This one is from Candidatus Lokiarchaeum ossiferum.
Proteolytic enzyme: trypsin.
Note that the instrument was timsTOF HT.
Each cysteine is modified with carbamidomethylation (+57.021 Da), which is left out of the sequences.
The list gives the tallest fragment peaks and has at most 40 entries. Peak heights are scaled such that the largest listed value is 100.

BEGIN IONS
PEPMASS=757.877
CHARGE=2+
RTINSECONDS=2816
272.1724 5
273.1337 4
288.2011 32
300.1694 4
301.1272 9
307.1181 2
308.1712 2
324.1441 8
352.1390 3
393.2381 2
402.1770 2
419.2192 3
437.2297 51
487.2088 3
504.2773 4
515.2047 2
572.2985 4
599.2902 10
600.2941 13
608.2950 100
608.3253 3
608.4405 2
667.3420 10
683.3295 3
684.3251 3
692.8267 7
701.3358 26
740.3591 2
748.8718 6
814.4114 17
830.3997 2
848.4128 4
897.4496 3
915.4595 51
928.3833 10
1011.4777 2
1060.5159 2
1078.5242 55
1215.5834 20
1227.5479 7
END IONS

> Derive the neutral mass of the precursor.
With 1.00728 as the proton mass, (m/z − 1.00728) × 2 = 1513.739 Da.

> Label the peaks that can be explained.
608.2950 [y9++]; 1078.5242 [y8+]; 437.2297 [b3+]; 915.4595 [y7+]; 288.2011 [y2+]; 701.3358 [b5+]; 1215.5834 [y9+]; 814.4114 [y6+]; 600.2941 [b4+]; 599.2902 [y9-H2O++]; 667.3420 [y5+]; 324.1441 [WH internal]; 1227.5479 [b9+]; 692.8267 [y10-NH3++]; 748.8718 [p-H2O++]; 504.2773 [y4+]; 572.2985 [a4+]; 848.4128 [b6+]; 300.1694 [b2+]; 683.3295 [b5-H2O+]; 897.4496 [y7-H2O+]; 487.2088 [WHY internal]; 419.2192 [b3-H2O+]; 402.1770 [HYT internal]; 1011.4777 [b7+]; 830.3997 [b6-H2O+]; 1060.5159 [y8-H2O+]

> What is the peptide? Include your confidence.
IWHYTFYTDLR (99%)

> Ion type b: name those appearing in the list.
b2, b3, b4, b5, b6, b7 and b9.

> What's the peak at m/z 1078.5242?
The ion y8+ gives the peak at m/z 1078.5242; it corresponds to the last 8 residues (YTFYTDLR), charge 1+.

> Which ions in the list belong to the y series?
y2, y4, y5, y6, y7, y8 and y9.

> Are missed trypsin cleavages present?
No, none.